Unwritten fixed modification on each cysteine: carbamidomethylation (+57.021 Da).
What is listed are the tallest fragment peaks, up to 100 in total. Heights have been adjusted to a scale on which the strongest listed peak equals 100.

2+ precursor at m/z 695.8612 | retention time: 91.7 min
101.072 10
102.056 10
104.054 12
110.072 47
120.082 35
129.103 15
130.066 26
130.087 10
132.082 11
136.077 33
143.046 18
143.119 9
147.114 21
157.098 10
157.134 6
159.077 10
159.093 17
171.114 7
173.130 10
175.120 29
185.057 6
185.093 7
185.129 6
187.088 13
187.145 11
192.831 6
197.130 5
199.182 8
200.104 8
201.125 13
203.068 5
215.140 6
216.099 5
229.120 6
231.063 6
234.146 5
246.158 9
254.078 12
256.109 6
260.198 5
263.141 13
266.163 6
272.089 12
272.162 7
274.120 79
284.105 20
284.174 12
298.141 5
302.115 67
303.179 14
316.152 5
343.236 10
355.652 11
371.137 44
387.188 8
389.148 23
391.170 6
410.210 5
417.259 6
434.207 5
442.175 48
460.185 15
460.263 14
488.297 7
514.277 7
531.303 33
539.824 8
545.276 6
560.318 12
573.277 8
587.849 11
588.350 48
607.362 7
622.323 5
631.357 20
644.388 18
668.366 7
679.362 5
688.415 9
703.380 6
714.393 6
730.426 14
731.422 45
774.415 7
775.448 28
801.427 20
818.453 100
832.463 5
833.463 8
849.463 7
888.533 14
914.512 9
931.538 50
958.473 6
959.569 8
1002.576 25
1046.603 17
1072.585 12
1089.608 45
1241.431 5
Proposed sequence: DWSALSSLAR[Deamidated]QR
Certainty: confident
Modifications: citrullination on R10
Precursor error: +5.6 ppm
Matched intensity: 51%
Bonds covered: 10 of 11
Taxon: Homo sapiens
Neutral mass: 1389.708 Da
Residues the ladder does not order: D1-W2
Interpreted peaks:
ion	m/z
y1	175.120
y2	303.179
y3	460.263
y4	531.303
y5	644.388
y6	731.422
y7	818.453
y8	931.538
y9	1002.576
y10	1089.608
b2	302.115
b3	389.148
b4	460.185
y4-17	514.277
y6-17	714.393
y7-17	801.427
y8-17	914.512
y10-17	1072.585
b2-18	284.105
b3-18	371.137
b4-18	442.175
a2	274.120
AL-28 internal	157.134
SA internal	159.077
LS-28 internal	173.130
AL internal	185.129
LS internal	201.125
SAL internal	272.162
imm. Q	101.072
imm. W	159.093

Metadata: The sample derives from Homo sapiens. Conditions of this sample: material: saliva; clinical group: healthy. enzyme=trypsin. Dissociation method: HCD.